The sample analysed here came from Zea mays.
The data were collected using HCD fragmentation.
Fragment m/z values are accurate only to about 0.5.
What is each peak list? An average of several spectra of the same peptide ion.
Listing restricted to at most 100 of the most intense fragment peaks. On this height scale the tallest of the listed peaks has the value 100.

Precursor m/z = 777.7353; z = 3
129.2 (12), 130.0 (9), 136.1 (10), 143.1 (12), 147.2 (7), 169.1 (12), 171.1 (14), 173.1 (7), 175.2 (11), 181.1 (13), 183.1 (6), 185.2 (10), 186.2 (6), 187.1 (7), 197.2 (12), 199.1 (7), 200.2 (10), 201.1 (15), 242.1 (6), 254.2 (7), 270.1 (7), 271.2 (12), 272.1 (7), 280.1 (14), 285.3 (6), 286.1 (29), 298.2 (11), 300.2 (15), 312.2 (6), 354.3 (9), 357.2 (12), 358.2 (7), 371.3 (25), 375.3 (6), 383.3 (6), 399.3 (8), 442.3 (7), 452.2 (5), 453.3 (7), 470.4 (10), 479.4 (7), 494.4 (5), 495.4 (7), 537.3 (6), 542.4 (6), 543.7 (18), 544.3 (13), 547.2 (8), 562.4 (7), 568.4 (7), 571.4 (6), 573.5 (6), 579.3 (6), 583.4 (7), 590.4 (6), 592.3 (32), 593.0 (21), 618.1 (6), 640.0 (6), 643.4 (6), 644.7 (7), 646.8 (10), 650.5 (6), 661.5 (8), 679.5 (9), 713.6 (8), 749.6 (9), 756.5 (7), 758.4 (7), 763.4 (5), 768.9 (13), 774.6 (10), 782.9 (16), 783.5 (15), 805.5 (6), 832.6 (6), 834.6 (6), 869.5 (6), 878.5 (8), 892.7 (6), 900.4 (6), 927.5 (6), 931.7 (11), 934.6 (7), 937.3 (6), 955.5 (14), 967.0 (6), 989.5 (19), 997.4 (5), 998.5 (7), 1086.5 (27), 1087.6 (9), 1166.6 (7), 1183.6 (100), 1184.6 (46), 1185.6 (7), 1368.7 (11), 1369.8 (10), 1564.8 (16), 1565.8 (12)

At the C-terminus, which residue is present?
Arginine (R)

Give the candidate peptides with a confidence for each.
VADIAPTVPVGQPPPSSQHFMR (0.99)

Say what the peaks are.
- 175.2: y1+
- 453.3: y3+
- 590.4: y4+
- 805.5: y6+
- 989.5: y8+
- 495.4: y8++
- 1086.5: y9+
- 543.7: y9++
- 1183.6: y10+
- 592.3: y10++
- 1368.7: y12+
- 1564.8: y14+
- 782.9: y14++
- 832.6: y15++
- 931.7: y17++
- 967.0: y18++
- 171.1: b2+
- 286.1: b3+
- 399.3: b4+
- 200.2: b4++
- 470.4: b5+
- 1166.6: y10-NH3+
- 452.2: b5-H2O+
- 143.1: a2+
- 442.3: a5+
- 1087.6: y9+ isotope
- 1184.6: y10+ isotope
- 1369.8: y12+ isotope
- 1565.8: y14+ isotope

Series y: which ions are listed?
y1, y3, y4, y6, y8, y9, y10, y12, y14, y15, y17 and y18.

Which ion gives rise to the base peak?
You are looking at y10+ at m/z 1183.6, which corresponds to the last 10 residues (PPPSSQHFMR), charge 1+.

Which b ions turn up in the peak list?
b2, b3, b4 and b5.

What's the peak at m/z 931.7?
m/z 931.7 = y17++; the last 17 residues (PTVPVGQPPPSSQHFMR), charge 2+.